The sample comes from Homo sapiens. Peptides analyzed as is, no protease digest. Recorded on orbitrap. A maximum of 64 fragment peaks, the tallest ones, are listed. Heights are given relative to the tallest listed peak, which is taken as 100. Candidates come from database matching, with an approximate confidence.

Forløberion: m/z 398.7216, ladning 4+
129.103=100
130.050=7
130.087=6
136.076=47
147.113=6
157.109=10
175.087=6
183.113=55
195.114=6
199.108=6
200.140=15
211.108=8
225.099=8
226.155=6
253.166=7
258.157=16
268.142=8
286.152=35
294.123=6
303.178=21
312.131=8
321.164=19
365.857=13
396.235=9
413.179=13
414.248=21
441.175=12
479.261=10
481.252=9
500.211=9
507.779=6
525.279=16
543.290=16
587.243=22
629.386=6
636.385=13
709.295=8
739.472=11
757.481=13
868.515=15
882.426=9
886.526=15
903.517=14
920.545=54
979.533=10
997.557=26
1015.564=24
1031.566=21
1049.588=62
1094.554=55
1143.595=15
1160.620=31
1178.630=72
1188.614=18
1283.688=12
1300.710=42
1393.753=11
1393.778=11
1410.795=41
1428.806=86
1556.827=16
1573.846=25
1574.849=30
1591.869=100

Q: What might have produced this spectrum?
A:
* REKEEQRGLRKY, firm

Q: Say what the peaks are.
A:
1591.869 precursor
1178.630 y9
1049.588 y8
920.545 y7
136.076 immonium Y
1410.795 b11
286.152 b2
1160.620 y9-H2O
414.248 b3
258.157 a2
525.279 b4-H2O
543.290 b4
903.517 y7-NH3
636.385 y5
1393.778 b11-NH3
479.261 y11+++
396.235 b3-H2O
268.142 b2-H2O

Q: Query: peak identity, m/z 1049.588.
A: The ion observed at m/z 1049.588 is y8. It represents the last 8 residues (EQRGLRKY), charge 1+.

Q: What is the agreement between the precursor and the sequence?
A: The theoretical value, m/z 398.7220, yields a relative error of -1.1 ppm.

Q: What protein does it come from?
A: UBX domain-containing protein 6 (UBXN6, Q9BZV1), residues 323 to 334.

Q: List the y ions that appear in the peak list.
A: y5, y7, y8, y9 and y11.